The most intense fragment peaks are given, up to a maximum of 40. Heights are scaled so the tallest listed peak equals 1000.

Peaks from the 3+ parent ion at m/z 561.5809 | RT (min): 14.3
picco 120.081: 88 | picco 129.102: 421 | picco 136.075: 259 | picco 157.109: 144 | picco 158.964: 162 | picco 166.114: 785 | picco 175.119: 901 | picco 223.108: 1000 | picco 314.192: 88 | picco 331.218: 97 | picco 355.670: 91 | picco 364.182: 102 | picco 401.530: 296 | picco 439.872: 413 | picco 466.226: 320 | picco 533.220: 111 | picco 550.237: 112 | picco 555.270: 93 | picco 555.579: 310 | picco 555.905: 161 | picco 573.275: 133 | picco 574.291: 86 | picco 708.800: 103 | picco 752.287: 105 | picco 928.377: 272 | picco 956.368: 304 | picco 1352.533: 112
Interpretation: SYDDRDGFHGSDRR
Estimated confidence: 0.90
Formula: C68H99N25O26 | Calculated monoisotopic mass: 1681.7193 Da | Precursor error: +0.9 ppm | Intensity explained: 80% | Observed mass: 1681.721 Da | Order taken from the database: S1-D3, D4-D6, G7-F8, H9-D12
Assigned peaks:
| m/z | ion |
|---|---|
| 175.12 | y1 |
| 331.22 | y2 |
| 166.11 | y2(2+) |
| 364.18 | y6(2+) |
| 466.23 | y8(2+) |
| 439.87 | y11(3+) |
| 752.29 | b6 |
| 956.37 | b8 |
| 1352.53 | b12 |
| 157.11 | y1-18 |
| 314.19 | y2-17 |
| 573.28 | y5-17 |
| 355.67 | y6-17(2+) |
| 223.11 | a2 |
| 928.38 | a8 |
| 555.58 | p-18(3+) |
| 555.91 | p-17(3+) |
| 120.08 | Imm-F |
| 136.08 | Imm-Y |

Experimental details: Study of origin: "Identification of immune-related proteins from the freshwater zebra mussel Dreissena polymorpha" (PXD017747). The sample was prepared from Dreissena polymorpha. Protease used: trypsin. For these measurements the instrument was Q Exactive HF.